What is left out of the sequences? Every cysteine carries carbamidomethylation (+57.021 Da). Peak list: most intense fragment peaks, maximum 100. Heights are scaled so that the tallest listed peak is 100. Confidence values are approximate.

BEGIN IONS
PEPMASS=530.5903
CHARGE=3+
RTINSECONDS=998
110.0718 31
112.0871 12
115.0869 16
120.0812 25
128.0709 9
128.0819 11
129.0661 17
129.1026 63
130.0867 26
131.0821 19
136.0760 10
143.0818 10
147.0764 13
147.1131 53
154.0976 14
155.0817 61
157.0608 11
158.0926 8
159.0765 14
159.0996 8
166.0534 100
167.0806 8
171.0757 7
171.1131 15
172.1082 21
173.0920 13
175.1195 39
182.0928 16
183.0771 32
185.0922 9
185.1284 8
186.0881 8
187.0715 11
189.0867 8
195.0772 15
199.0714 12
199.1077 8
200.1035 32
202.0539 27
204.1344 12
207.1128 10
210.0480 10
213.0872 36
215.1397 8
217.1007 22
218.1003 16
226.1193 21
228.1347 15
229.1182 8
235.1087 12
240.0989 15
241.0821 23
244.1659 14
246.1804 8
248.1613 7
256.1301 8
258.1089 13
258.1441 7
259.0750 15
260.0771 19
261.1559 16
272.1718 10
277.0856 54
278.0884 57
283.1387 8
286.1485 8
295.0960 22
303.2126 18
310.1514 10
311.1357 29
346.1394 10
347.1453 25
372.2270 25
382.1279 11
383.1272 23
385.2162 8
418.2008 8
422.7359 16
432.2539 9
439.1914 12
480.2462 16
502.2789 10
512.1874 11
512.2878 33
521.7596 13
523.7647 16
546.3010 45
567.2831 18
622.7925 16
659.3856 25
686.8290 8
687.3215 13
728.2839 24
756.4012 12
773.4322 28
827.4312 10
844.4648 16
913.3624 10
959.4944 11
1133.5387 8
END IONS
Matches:
- QAQESSDANLNERK (prob. 99%)
Mods: none; Molecular formula: C62H104N22O27; Precursor mass error: +3.1 ppm; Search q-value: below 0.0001; Protein: Ras GTPase-activating protein-binding protein gtbp-1 (gtbp-1, Q21351); Protein's organism: Caenorhabditis elegans; Precursor neutral mass: 1588.749 Da
Peak labels: y1 147.1131 | y2 303.2126 | y3 432.2539 | y4 546.3010 | y5 659.3856 | y6 773.4322 | y7 844.4648 | y7^2 422.7359 | y8 959.4944 | y8^2 480.2462 | y9^2 523.7647 | y10^2 567.2831 | b2 200.1035 | y1-18 129.1026 | y1-17 130.0867 | y6-17 756.4012 | y7-17 827.4312 | y11-18^2 622.7925 | y12-18^2 686.8290 | y12-17^2 687.3215 | b2-18 182.0928 | b2-17 183.0771 | b3-18 310.1514 | b3-17 311.1357 | b4-18 439.1914 | b7-18 728.2839 | b9-18 913.3624 | a2 172.1082 | immonium R-17 112.0871

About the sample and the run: Organisms in this study: Caenorhabditis elegans and Homo sapiens. Digestion was done with trypsin. Spectra were acquired by HCD fragmentation; the instrument was Q Exactive HF.